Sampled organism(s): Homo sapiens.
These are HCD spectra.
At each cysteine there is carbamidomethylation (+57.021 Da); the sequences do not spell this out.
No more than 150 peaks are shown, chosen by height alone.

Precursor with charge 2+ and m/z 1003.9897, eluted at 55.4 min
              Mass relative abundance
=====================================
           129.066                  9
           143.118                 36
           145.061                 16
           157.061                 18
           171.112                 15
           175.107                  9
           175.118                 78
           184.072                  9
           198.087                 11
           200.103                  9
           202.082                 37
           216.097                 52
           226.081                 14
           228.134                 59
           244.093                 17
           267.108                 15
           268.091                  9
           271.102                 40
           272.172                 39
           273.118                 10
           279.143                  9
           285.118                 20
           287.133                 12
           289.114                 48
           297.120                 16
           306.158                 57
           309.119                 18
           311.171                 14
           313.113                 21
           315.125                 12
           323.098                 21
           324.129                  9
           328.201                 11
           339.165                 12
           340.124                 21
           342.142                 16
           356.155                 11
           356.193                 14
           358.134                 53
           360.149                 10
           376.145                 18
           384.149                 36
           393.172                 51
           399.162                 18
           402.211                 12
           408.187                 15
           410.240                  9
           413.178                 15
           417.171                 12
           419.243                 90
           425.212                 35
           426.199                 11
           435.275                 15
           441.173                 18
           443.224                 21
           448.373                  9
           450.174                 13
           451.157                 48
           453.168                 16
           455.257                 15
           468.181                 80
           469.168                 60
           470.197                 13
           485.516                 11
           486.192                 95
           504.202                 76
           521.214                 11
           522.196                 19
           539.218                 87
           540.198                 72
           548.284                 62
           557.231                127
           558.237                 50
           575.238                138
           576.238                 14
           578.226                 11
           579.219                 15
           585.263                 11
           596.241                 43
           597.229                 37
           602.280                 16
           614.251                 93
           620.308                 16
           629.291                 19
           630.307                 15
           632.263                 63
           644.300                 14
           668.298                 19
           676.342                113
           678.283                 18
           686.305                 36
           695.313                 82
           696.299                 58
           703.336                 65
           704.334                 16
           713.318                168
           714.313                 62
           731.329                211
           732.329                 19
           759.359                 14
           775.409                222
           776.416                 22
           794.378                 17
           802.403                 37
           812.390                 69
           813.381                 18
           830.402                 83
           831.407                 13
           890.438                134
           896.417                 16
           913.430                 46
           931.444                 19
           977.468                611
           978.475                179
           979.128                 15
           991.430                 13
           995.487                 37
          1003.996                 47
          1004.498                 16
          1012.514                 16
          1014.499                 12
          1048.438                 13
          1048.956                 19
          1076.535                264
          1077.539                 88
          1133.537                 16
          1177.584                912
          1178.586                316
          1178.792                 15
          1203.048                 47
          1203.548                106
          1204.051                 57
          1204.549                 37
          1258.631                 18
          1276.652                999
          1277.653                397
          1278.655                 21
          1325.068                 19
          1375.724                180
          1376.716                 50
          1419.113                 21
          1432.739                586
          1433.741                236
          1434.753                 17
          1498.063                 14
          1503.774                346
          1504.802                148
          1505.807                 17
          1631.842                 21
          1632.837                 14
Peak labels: 175.118 [y1] | 306.158 [y2] | 419.243 [y3] | 548.284 [y4] | 676.342 [y5] | 775.409 [y6] | 890.438 [y7] | 977.468 [y8] | 1076.535 [y9] | 1177.584 [y10] | 1276.652 [y11] | 1375.724 [y12] | 1432.739 [y13] | 1503.774 [y14] | 1631.842 [y15] | 145.061 [b2] | 202.082 [b3] | 289.114 [b4] | 376.145 [b5] | 504.202 [b6] | 575.238 [b7] | 632.263 [b8] | 731.329 [b9] | 830.402 [b10] | 931.444 [b11] | 402.211 [y3-NH3] | 1258.631 [y11-H2O] | 184.072 [b3-H2O] | 271.102 [b4-H2O] | 358.134 [b5-H2O] | 486.192 [b6-H2O] | 557.231 [b7-H2O] | 614.251 [b8-H2O] | 713.318 [b9-H2O] | 812.390 [b10-H2O] | 913.430 [b11-H2O] | 703.336 [a9] | 802.403 [a10] | 995.487 [precursor-NH3++] | 1003.996 [precursor++] | 129.066 [internal AG] | 198.087 [internal SQ-H2O] | 200.103 [internal QA] | 216.097 [internal SQ] | 228.134 [internal VQ] | 287.133 [internal SQA] | 356.193 [internal QAGV] | 360.149 [internal GSSQ] | 558.237 [b7-H2O M+1] | 576.238 [b7 M+1] | 704.334 [a9 M+1] | 732.329 [b9 M+1] | 776.416 [y6 M+1] | 831.407 [b10 M+1] | 978.475 [y8 M+1] | 1004.498 [precursor++ M+1] | 1077.539 [y9 M+1] | 1178.586 [y10 M+1] | 1277.653 [y11 M+1] | 1278.655 [y11 M+2] | 1433.741 [y13 M+1] | 1434.753 [y13 M+2] | 1632.837 [y15 M+1]
Potential peptides:
  SGGSSQAGVVTVSDVQELMR (99%)
PTMs: none
Molecular formula: C81H139N25O32S
Mass error: -4.5 ppm
Explained intensity: 78%
Backbone bonds with an ion: 18 of 19
Residues whose order the peaks leave open: S1-G2